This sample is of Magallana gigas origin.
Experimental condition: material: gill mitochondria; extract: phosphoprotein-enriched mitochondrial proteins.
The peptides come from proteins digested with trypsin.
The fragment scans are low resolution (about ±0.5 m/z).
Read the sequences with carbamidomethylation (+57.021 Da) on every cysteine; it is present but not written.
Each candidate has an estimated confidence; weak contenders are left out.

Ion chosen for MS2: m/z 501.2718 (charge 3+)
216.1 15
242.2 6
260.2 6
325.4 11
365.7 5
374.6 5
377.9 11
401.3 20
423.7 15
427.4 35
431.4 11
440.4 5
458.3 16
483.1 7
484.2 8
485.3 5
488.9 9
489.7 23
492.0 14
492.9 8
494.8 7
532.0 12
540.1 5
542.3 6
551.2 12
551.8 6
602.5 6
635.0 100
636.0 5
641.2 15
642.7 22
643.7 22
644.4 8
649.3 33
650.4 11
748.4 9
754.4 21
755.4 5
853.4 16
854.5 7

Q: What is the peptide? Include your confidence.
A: {"TNPQTVLVFTPER": 0.99}

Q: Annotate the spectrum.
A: 216.1 b2 | 325.4 y5^2 | 365.7 y6-H2O^2 | 374.6 y6^2 | 377.9 b7^2 | 401.3 y3 | 427.4 b8^2 | 431.4 y7^2 | 484.2 y4-H2O | 492.0 b9-H2O^2 | 542.3 b5 | 551.2 b10^2 | 635.0 y11-H2O^2 | 641.2 b6 | 649.3 y5 | 650.4 y5 13C | 748.4 y6 | 754.4 b7 | 755.4 b7 13C | 853.4 b8 | 854.5 b8 13C

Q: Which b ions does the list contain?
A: b2, b5, b6, b7, b8 and b10.